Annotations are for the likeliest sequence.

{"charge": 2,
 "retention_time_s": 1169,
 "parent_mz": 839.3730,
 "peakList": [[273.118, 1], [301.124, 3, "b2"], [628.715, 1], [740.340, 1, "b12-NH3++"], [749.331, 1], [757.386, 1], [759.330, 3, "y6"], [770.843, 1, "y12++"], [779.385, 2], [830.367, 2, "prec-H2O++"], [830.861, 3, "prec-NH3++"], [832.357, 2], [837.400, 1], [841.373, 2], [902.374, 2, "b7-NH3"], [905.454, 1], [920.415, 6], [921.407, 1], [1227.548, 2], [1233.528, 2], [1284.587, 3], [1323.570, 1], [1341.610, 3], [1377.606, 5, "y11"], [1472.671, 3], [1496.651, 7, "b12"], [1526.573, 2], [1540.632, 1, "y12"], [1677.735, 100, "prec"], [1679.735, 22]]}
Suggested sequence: HYGYNQRPPYGYY
Match confidence: 90%
Alternatives: none
Modifications: none | Chemical formula: C80H100N20O21 | Monoisotopic mass: 1676.7372 Da | Backbone bonds with an ion: 4 of 12 | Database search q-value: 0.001 | Precursor neutral mass: 1676.731 Da | Order taken from the database: G3-R7, P8-Y12

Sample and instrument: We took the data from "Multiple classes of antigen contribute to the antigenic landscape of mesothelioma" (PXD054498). Species of origin: Homo sapiens. Which protease was used? None; the peptides were measured undigested. MS instrument: Bruker Daltonics timsTOF series.